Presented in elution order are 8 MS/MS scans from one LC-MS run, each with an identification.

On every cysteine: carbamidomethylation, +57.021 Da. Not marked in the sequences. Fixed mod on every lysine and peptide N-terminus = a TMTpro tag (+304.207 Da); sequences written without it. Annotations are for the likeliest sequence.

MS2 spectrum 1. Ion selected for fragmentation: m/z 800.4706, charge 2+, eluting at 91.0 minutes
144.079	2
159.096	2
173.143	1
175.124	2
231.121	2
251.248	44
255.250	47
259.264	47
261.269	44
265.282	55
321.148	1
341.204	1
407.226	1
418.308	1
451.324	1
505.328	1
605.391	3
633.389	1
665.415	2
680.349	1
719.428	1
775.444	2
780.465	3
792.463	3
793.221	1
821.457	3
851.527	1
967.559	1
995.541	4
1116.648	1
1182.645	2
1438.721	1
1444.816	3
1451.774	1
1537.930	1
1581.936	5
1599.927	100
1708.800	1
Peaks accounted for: 451.324 is y1, 505.328 is b2, 605.391 is y3, 633.389 is b3, 719.428 is y4, 780.465 is b4, 967.559 is y6, 995.541 is b6, 1599.927 is precursor
Potential peptides:
#1 SLQFTNPGK - 90%

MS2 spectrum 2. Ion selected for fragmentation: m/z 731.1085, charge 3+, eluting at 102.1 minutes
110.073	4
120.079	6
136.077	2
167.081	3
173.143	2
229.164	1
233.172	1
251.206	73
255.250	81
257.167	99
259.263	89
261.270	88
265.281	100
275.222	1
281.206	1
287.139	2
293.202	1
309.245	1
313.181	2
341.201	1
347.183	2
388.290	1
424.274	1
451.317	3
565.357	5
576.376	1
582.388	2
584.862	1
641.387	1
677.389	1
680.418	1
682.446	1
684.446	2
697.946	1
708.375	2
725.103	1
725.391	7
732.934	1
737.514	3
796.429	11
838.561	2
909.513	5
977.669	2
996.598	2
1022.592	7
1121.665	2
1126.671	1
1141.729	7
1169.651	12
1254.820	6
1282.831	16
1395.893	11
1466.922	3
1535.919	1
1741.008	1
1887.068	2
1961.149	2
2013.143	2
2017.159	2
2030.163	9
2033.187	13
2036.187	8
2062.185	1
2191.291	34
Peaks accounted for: 120.079 is imm. F, 451.317 is y1, 565.357 is y2, 677.389 is y9++, 708.375 is y3-NH3, 725.103 is precursor-H2O+++, 725.391 is y3, 737.514 is b1, 796.429 is y4, 838.561 is b2, 909.513 is y5, 1022.592 is y6, 1169.651 is y7, 1395.893 is b7, 1466.922 is b8, 1741.008 is b10, 2191.291 is precursor
Potential peptides:
#1 KTPSFLIACNK - 90%

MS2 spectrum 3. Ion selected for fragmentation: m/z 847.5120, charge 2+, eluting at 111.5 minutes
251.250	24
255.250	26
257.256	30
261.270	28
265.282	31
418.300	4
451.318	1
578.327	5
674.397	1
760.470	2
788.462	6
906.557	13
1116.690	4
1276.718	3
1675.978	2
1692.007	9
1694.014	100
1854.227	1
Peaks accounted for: 418.300 is b1, 451.318 is y1, 578.327 is b2, 760.470 is a4, 788.462 is b4, 906.557 is y6, 1116.690 is y8, 1276.718 is y9, 1694.014 is precursor
Potential peptides:
#1 ICPLPGTSLK - 90%

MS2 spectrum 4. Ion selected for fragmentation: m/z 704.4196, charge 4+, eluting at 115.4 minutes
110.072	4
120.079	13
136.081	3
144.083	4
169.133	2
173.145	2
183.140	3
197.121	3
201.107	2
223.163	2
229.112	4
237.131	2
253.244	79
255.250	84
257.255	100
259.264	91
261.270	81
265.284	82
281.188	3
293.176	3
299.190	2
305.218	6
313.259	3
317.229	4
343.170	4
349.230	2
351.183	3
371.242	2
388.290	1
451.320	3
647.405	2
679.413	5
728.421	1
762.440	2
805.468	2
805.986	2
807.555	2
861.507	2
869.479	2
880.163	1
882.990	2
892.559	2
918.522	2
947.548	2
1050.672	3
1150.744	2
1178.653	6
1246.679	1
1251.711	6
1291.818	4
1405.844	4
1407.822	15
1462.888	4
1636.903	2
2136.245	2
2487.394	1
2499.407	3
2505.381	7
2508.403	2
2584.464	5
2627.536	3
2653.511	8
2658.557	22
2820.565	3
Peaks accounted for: 120.079 is imm. F, 451.320 is y1, 679.413 is y3, 805.468 is b9++, 882.990 is y13++, 1050.672 is b4, 1291.818 is b6, 1405.844 is b7, 1407.822 is precursor++, 1462.888 is b8, 1636.903 is y12, 2136.245 is b14
Potential peptides:
#1 KALEQLNGFELAGRPMK - 90%

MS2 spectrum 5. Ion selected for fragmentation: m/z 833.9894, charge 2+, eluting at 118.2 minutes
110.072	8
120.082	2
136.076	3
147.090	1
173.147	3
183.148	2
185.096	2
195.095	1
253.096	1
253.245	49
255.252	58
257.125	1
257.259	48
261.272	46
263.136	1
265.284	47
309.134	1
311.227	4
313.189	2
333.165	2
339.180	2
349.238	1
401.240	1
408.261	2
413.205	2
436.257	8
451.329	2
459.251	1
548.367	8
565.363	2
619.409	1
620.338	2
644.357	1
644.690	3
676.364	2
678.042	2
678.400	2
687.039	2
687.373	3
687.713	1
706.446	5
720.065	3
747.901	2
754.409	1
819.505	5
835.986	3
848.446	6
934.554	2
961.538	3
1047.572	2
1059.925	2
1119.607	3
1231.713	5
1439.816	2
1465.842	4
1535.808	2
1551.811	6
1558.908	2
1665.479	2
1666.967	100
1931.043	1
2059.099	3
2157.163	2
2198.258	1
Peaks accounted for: 408.261 is a1, 436.257 is b1, 548.367 is y2, 619.409 is y3, 620.338 is b3, 706.446 is y4, 848.446 is b5, 934.554 is y6, 961.538 is b6, 1119.607 is b8, 1231.713 is y9, 1666.967 is precursor
Potential peptides:
#1 MPSLDISAPK - 90%

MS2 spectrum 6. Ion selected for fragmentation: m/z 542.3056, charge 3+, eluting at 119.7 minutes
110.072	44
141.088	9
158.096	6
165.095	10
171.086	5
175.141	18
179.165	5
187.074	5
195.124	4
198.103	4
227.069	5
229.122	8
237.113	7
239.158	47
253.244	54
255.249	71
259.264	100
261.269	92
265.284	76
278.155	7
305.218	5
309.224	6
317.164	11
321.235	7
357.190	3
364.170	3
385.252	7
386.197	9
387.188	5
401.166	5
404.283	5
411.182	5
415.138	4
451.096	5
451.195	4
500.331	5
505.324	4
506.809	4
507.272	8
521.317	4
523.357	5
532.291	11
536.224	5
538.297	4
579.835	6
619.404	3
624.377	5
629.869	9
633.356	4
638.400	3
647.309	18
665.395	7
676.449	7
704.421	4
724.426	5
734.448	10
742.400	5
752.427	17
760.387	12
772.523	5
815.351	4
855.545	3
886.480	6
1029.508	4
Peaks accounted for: 357.190 is y3-NH3, 404.283 is b1, 523.357 is a2, 532.291 is y5, 647.309 is y6, 665.395 is b3, 752.427 is b4, 760.387 is y7
Potential peptides:
#1 VFNSIIDASAQR - 90%

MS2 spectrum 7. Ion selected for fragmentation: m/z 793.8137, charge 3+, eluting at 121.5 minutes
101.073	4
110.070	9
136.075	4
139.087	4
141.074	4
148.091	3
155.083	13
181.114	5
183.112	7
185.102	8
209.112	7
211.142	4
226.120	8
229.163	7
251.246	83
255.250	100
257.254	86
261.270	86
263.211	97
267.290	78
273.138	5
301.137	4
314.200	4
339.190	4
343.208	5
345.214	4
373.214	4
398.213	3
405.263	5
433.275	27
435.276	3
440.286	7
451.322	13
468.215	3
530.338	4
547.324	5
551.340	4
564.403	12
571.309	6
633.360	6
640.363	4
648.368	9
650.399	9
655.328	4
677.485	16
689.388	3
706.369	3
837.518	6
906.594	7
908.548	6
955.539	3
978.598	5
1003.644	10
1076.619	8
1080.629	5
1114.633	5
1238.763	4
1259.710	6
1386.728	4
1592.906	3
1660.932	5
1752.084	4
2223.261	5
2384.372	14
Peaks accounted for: 433.275 is b1, 451.322 is y1, 564.403 is y2, 650.399 is y9++, 677.485 is y3, 837.518 is b5, 906.594 is y5, 908.548 is b6, 1003.644 is y6, 1080.629 is b8
Potential peptides:
#1 QPPPLAATPQAPTQILK - 90%

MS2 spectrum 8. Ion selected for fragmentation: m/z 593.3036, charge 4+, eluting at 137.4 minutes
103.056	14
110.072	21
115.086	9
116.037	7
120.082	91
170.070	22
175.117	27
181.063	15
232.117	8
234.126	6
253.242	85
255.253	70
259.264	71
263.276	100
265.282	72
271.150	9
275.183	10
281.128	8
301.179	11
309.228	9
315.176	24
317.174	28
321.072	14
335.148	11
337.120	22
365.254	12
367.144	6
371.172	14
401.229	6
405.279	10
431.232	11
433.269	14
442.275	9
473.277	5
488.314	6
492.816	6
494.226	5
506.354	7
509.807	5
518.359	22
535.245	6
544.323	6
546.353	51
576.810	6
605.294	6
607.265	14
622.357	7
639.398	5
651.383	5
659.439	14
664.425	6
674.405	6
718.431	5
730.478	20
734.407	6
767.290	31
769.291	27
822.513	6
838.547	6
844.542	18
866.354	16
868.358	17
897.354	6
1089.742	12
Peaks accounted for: 120.082 is imm. F, 175.117 is y1, 315.176 is y3-H2O, 405.279 is a2, 433.269 is b2, 518.359 is a3, 546.353 is b3, 607.265 is y5, 659.439 is b4, 730.478 is b5, 767.290 is y6, 866.354 is y7
Potential peptides:
#1 GALLANFLSQGQVCCNGTR - 90%

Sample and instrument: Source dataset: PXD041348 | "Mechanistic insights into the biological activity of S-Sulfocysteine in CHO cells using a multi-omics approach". Species: Cricetulus griseus. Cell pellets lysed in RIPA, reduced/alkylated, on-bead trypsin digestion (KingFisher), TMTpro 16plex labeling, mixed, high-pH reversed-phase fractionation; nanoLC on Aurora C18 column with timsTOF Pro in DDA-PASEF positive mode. Experimental condition: run type: fraction series; strain: CHO-K1 GS; material: cells; extract: tryptic peptides, high pH reversed-phase fraction; fraction: fraction 4. Proteins were subjected to digestion with trypsin. The experiment used timsTOF Pro as its mass spectrometer.